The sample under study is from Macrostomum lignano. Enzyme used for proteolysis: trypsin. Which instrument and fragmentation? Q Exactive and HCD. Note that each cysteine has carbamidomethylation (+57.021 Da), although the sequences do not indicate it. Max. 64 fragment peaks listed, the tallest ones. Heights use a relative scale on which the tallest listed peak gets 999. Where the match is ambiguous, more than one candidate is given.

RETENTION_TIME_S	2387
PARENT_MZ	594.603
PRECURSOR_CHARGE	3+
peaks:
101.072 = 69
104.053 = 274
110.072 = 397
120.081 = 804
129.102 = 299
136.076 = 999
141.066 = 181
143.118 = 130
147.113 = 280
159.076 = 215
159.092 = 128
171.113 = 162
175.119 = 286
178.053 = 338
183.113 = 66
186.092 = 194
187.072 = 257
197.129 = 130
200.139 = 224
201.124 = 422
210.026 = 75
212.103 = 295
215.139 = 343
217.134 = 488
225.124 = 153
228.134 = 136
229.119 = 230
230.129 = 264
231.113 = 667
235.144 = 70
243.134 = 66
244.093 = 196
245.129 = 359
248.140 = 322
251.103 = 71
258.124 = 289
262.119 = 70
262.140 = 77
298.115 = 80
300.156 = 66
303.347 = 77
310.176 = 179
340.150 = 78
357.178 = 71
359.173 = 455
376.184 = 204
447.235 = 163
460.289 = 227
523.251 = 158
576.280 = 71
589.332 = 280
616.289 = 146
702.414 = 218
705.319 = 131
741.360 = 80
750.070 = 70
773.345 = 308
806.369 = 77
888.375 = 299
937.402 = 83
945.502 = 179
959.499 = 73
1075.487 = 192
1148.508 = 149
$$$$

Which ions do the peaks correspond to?
101.072 [a1] | 104.053 [M immonium] | 110.072 [H immonium] | 120.081 [F immonium] | 129.102 [y1-18] | 136.076 [Y immonium] | 147.113 [y1] | 248.140 [a2] | 258.124 [b2-18] | 310.176 [y2] | 359.173 [PFN internal] | 447.235 [y3] | 576.280 [y4] | 616.289 [b5-18] | 705.319 [y5] | 806.369 [y6] | 937.402 [y7] | 1148.508 [y9]

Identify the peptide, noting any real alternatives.
1. QFPFNPNMTEEHYK (0.99)

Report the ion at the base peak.
The identity of the m/z 136.076 peak is Y immonium: the immonium ion of tyrosine.